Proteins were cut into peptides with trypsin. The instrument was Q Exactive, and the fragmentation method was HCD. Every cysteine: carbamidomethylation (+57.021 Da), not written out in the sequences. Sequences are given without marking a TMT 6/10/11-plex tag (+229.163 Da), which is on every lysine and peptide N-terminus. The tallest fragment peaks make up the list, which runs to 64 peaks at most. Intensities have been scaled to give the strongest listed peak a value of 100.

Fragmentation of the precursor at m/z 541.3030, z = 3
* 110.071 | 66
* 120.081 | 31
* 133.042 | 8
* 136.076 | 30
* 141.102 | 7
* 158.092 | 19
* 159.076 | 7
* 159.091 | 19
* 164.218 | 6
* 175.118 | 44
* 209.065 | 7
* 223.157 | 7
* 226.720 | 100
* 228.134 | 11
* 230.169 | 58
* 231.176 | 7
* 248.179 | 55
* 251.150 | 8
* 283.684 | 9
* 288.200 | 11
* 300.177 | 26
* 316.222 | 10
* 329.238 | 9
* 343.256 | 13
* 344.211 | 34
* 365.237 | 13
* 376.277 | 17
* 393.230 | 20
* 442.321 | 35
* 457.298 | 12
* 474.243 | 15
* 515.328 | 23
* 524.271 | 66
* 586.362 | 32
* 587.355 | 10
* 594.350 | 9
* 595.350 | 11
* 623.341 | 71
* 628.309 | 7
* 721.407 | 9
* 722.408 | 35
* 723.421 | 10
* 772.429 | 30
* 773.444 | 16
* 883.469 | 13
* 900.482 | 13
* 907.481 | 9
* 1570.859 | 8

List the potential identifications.
YMVVQGEAGAVIR - 99%

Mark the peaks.
136.08 is immonium Y; 158.09 is y1-NH3; 175.12 is y1; 228.13 is int(VQ); 230.17 is whole tag; 231.18 is whole tag isotope; 288.20 is y2; 365.24 is a1; 393.23 is b1; 515.33 is y5; 524.27 is b2; 586.36 is y6; 587.36 is y6 isotope; 595.35 is a3; 623.34 is b3; 722.41 is b4; 723.42 is b4 isotope; 772.43 is y8; 773.44 is y8 isotope; 883.47 is y9-NH3; 900.48 is y9; 907.48 is b6

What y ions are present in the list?
y1, y2, y5, y6, y8 and y9.

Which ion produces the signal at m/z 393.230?
The signal at m/z 393.230 is annotated b1: the first residue (Y), charge 1+.

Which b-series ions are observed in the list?
b1, b2, b3, b4 and b6.

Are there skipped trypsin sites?
None were missed.